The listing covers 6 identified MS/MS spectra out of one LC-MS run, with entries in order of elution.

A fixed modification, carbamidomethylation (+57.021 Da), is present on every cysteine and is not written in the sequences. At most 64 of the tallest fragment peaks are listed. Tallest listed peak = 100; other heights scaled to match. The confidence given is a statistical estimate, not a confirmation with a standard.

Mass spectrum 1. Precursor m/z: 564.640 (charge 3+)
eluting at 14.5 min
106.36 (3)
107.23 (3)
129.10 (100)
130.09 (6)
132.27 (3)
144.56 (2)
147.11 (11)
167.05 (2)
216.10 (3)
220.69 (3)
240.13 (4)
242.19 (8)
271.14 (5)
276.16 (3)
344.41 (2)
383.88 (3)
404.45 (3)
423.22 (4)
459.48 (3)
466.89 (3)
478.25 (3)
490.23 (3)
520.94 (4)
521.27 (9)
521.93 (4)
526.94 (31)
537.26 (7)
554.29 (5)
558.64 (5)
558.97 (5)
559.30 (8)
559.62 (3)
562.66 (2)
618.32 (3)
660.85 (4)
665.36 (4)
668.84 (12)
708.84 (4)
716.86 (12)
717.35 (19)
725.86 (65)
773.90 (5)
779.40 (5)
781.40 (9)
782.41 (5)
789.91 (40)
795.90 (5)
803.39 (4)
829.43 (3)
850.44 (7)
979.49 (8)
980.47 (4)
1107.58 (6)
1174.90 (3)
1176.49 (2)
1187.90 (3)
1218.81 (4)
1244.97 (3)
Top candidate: IKNTQKEANKNFEK
Confidence: 99%
Other contenders: -
Formula: C73H122N22O24 | Taxon: Homo sapiens
Annotation: y1-H2O = 129.10 | y12^2+ = 725.86 | y13^2+ = 789.91 | y13^3+ = 526.94 | y12-NH3^2+ = 717.35 | y12-H2O^2+ = 716.86 | y11^2+ = 668.84 | y1 = 147.11 | y13-NH3^2+ = 781.40 | b2 = 242.19 | y8 = 979.49 | prec-NH3^3+ iso1 = 559.30 | y7 = 850.44 | y4 = 537.26 | y1-NH3 = 130.09 | y9 = 1107.58 | y6 = 779.40 | y9^2+ = 554.29 | prec-H2O^3+ = 558.64 | prec-NH3^3+ = 558.97 | y5 = 665.36 | y3 = 423.22 | y2 = 276.16 | int NT = 216.10 | y10^2+ = 618.32

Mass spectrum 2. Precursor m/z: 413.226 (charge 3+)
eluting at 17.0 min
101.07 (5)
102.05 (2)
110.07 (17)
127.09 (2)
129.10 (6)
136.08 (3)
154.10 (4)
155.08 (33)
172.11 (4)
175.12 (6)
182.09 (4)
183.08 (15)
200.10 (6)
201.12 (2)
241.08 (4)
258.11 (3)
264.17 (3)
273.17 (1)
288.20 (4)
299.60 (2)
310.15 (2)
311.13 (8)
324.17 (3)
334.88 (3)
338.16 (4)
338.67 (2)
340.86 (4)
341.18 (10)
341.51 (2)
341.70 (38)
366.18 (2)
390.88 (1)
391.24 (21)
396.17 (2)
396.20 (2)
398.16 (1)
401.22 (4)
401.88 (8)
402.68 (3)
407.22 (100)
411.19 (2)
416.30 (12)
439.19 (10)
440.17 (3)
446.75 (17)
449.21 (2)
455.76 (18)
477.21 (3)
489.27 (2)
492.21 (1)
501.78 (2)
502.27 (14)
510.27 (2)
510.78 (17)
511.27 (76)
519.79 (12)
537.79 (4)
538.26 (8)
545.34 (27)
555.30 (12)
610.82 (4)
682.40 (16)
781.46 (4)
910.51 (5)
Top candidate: QAQEVHEKLR
Confidence: 99%
Other contenders: -
Formula: C52H88N18O17 | Taxon: Homo sapiens
Annotation: prec-H2O^3+ = 407.22 | y8-NH3^2+ = 511.27 | y5^2+ = 341.70 | y4 = 545.34 | y6^2+ = 391.24 | y7^2+ = 455.76 | y7-H2O^2+ = 446.75 | Imm-H = 110.07 | y8-H2O^2+ = 510.78 | y5 = 682.40 | b2-NH3 = 183.08 | y9^2+ = 555.30 | y3 = 416.30 | y8^2+ = 519.79 | b4-H2O = 439.19 | b5-H2O = 538.26 | b3-NH3 = 311.13 | b2 = 200.10 | y1 = 175.12 | a1 = 101.07 | y7 = 910.51 | y6 = 781.46 | y2 = 288.20 | b6-H2O^2+ = 338.16 | b2-H2O = 182.09 | a2 = 172.11 | int QE = 258.11 | y4-H2O^2+ = 264.17 | b7-H2O^2+ = 402.68 | b4-NH3 = 440.17 | b3-H2O = 310.15 | Imm-E = 102.05 | int EVH = 366.18 | y4^2+ = 273.17

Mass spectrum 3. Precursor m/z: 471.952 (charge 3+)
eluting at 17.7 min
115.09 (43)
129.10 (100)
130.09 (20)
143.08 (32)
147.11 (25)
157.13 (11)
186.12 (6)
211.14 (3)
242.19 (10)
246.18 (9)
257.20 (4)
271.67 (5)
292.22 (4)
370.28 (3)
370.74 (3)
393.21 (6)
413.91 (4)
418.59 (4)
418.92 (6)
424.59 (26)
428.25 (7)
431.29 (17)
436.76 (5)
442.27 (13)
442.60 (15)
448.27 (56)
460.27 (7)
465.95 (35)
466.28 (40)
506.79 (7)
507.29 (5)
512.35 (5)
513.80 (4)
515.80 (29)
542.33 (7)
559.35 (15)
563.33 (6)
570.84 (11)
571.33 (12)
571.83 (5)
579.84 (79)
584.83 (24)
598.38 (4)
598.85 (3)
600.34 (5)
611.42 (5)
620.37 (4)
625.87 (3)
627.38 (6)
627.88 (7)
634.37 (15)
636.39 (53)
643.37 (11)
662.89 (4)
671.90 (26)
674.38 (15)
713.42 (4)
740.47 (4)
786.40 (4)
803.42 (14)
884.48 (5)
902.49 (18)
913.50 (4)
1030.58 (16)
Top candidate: AAIKKVEDQGKVK
Confidence: 99%
Other contenders: -
Formula: C62H112N18O19 | Taxon: Homo sapiens
Annotation: y1-H2O = 129.10 | y10^2+ = 579.84 | y12^3+ = 448.27 | y11^2+ = 636.39 | a2 = 115.09 | prec-NH3^3+ = 466.28 | prec-H2O^3+ = 465.95 | b2 = 143.08 | y9^2+ = 515.80 | y11^3+ = 424.59 | y12^2+ = 671.90 | y1 = 147.11 | b11^2+ = 584.83 | y1-NH3 = 130.09 | y8 = 902.49 | y4 = 431.29 | y9 = 1030.58 | y6 = 674.38 | b12^2+ = 634.37 | y5 = 559.35 | y7 = 803.42 | y10-NH3^2+ = 571.33 | y10-H2O^2+ = 570.84 | int IK = 242.19 | y2 = 246.18 | b8^2+ = 428.25 | y11-NH3^2+ = 627.88 | y9-H2O^2+ = 506.79 | y5-NH3 = 542.33 | int GK = 186.12 | y11-H2O^2+ = 627.38 | y7-H2O^2+ = 393.21 | b5 = 512.35 | y5-NH3^2+ = 271.67 | y8-H2O = 884.48 | b6 = 611.42 | y9-NH3^2+ = 507.29 | b7 = 740.47 | y12-H2O^2+ = 662.89 | int KK = 257.20 | y7-NH3 = 786.40 | int IKK = 370.28 | b7^2+ = 370.74

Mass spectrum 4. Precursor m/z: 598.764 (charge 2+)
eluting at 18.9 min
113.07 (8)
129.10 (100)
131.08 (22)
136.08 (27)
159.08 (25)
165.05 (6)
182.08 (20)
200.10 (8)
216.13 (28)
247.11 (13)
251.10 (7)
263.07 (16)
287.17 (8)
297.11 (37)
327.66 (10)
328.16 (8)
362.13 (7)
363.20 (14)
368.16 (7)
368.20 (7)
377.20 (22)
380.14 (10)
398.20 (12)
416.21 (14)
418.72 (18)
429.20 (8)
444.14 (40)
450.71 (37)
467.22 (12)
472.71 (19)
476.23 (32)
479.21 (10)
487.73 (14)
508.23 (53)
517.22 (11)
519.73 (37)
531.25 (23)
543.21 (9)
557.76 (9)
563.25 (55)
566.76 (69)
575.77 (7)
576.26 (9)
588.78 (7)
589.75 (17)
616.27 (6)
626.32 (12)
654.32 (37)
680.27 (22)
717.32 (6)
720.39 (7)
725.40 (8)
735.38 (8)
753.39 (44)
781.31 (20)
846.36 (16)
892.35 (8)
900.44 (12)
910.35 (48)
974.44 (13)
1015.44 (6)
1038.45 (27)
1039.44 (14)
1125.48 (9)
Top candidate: ASKETHVM[+15.9949]DY
Confidence: 99%
Other contenders: -
Formula: C50H77N13O19S | Taxon: Homo sapiens
Annotation: prec-CH4SO^2+ = 566.76 | y9^2+ = 563.25 | b9^2+ = 508.23 | y7 = 910.35 | b7 = 753.39 | y3 = 444.14 | b6 = 654.32 | b8^2+ = 450.71 | y2 = 297.11 | y8^2+ = 519.73 | int SK = 216.13 | Imm-Y = 136.08 | y8 = 1038.45 | b2 = 159.08 | y9-CH4SO^2+ = 531.25 | b7^2+ = 377.20 | a2 = 131.08 | y5 = 680.27 | y1 = 182.08 | y6 = 781.31 | prec-H2O^2+ = 589.75 | y7-CH4SO = 846.36 | int M[+15.9949]D = 263.07 | y8-CH4SO^2+ = 487.73 | b4 = 416.21 | int VM[+15.9949] = 247.11 | b4-H2O = 398.20 | int ETHV = 467.22 | y4-CH4SO = 479.21 | y3-CH4SO = 380.14 | b6^2+ = 327.66 | y4 = 543.21 | y9 = 1125.48 | y7-H2O = 892.35 | b3 = 287.17 | b7-H2O = 735.38 | int VM[+15.9949]D = 362.13 | b7-H2O^2+ = 368.20 | y5-CH4SO = 616.27 | y6-CH4SO = 717.32 | b9 = 1015.44

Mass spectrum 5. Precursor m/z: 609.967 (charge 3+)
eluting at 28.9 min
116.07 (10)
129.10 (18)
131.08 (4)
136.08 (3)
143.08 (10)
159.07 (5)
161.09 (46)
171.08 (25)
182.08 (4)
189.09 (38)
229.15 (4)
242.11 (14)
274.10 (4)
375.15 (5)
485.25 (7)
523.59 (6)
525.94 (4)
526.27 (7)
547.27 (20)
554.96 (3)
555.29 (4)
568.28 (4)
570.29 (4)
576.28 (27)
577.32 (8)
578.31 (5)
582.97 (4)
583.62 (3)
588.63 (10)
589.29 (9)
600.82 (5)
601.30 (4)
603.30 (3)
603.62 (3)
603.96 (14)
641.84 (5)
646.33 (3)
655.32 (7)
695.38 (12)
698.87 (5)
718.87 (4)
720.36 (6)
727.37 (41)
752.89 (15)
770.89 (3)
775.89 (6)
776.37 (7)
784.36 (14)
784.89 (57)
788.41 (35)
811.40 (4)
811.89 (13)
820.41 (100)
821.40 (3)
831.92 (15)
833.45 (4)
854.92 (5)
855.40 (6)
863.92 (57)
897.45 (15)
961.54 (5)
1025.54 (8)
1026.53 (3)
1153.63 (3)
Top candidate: TSADGNEKKIEM[+15.9949]VRAY
Confidence: 99%
Other contenders: -
Formula: C76H126N22O28S | Taxon: Homo sapiens
Annotation: y14^2+ = 820.41 | y15^2+ = 863.92 | y13^2+ = 784.89 | a2 = 161.09 | y12^2+ = 727.37 | b2 = 189.09 | y14-CH4SO^2+ = 788.41 | y15^3+ = 576.28 | b2-H2O = 171.08 | y14^3+ = 547.27 | y13-CH4SO^2+ = 752.89 | y15-CH4SO^2+ = 831.92 | y7 = 897.45 | y6 = 784.36 | b3-H2O = 242.11 | prec-H2O^3+ = 603.96 | y14-NH3^2+ = 811.89 | y12-CH4SO^2+ = 695.38 | prec-CH4SO^3+ = 588.63 | y8 = 1025.54 | y9^2+ = 577.32 | y13-NH3^2+ = 776.37 | y5 = 655.32 | y15-NH3^2+ = 855.40 | y6-CH4SO = 720.36 | y13-H2O^2+ = 775.89 | y13^3+ = 523.59 | y10^2+ = 641.84 | y15-H2O^2+ = 854.92 | y11^2+ = 698.87 | y8-CH4SO = 961.54 | int SA = 159.07 | b4 = 375.15 | int SA-CO = 131.08 | y1 = 182.08 | y14-H2O^2+ = 811.40 | y7-CH4SO = 833.45 | int SAD = 274.10 | y9 = 1153.63 | Imm-Y = 136.08

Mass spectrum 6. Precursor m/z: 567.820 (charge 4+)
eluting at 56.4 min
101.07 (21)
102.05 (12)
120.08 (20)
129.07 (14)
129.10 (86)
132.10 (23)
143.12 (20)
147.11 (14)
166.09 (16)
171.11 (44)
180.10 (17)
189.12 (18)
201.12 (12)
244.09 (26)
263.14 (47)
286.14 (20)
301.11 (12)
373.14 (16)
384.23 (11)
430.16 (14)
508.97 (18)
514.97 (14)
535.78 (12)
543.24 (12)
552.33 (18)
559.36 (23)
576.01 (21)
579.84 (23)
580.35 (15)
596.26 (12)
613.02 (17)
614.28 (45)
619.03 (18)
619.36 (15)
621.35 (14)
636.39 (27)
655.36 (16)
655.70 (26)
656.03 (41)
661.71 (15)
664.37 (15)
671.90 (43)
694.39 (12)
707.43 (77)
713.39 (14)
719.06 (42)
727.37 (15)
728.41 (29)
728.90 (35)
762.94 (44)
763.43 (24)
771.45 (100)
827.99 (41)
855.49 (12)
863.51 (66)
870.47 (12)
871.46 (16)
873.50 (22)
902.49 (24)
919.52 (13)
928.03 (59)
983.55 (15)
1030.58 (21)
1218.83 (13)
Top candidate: LGDQEAIQAAIKKVEDQGKVK
Confidence: 99%
Other contenders: -
Formula: C98H170N28O33 | Taxon: Homo sapiens
Annotation: y14^2+ = 771.45 | y1-H2O = 129.10 | y13^2+ = 707.43 | y16^2+ = 863.51 | y17^2+ = 928.03 | b6 = 614.28 | b2 = 171.11 | y14-NH3^2+ = 762.94 | y12^2+ = 671.90 | y20^3+ = 719.06 | y15^2+ = 827.99 | y11^2+ = 636.39 | int DQ = 244.09 | y8 = 902.49 | y10^2+ = 579.84 | y5 = 559.36 | Imm-Q = 101.07 | y16^3+ = 576.01 | y9 = 1030.58 | a2 = 143.12 | b3 = 286.14 | y17^3+ = 619.03 | y15^3+ = 552.33 | int DQE = 373.14 | b7 = 727.37 | y18^3+ = 661.71 | y18-NH3^2+ = 983.55 | y1 = 147.11 | int GDQE = 430.16 | y17-NH3^2+ = 919.52 | int GDQ = 301.11 | b6-H2O = 596.26 | Imm-E = 102.05 | b5 = 543.24

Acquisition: The sample was obtained from Homo sapiens. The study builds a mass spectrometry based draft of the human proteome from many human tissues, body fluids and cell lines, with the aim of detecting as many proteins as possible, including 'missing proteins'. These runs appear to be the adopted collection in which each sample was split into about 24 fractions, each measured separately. These are HCD spectra.